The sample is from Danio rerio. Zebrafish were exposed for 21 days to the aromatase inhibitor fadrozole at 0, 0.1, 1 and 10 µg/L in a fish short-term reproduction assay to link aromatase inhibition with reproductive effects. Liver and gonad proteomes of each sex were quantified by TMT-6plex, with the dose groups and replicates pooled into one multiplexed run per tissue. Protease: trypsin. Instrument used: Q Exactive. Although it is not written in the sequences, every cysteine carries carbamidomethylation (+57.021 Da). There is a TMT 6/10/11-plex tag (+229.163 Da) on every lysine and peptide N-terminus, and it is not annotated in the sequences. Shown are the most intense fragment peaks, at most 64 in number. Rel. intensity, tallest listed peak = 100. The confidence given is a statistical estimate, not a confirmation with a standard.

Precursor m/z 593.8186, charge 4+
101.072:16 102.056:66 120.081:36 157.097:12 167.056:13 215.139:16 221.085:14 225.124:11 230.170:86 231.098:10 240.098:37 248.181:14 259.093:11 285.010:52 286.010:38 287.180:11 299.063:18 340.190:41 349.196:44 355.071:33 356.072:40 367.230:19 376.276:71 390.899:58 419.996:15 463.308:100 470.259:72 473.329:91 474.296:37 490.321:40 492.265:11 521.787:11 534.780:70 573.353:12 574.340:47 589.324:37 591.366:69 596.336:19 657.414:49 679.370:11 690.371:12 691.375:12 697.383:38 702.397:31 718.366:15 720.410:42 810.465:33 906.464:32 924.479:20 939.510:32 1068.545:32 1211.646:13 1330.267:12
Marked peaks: 376.28 y1 +K; 463.31 y2 +S; 591.37 y3 +Q; 720.41 y4 +E; 367.23 b1 +H; 596.34 b3 +TQ; 697.38 b4 +T; 349.20 b4^2; 810.47 b5 +L; 939.51 b6 +E; 470.26 b6^2; 1068.55 b7 +E; 534.78 b7^2; 573.35 y3-18; 574.34 y3-17; 287.18 y3-18^2; 702.40 y4-18; 679.37 b4-18; 340.19 b4-18^2; 589.32 prec-18^4; 215.14 int(TL); 231.10 int(TE); 259.09 int(EE); 101.07 immonium Q; 102.06 immonium E; 230.17 whole tag
Peptide call: HTQTLEELTEQLEQSK
Chance of being right: 99%
Modified residues: only the fixed ones; Formula: C96[13C]8H172N24[15N]2O36; Calculated monoisotopic mass: 2371.2637 Da; Precursor mass error: -7.7 ppm; Cleavages seen: 10 of 15; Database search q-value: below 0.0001; Protein: Myosin-11a isoform X1 (myh11a, A0A8M9QFE6); Protein positions: 1208-1223; Protein's organism: Danio rerio; Neutral mass: 2371.245 Da; Residues the ladder does not order: T2-Q3, L8-L12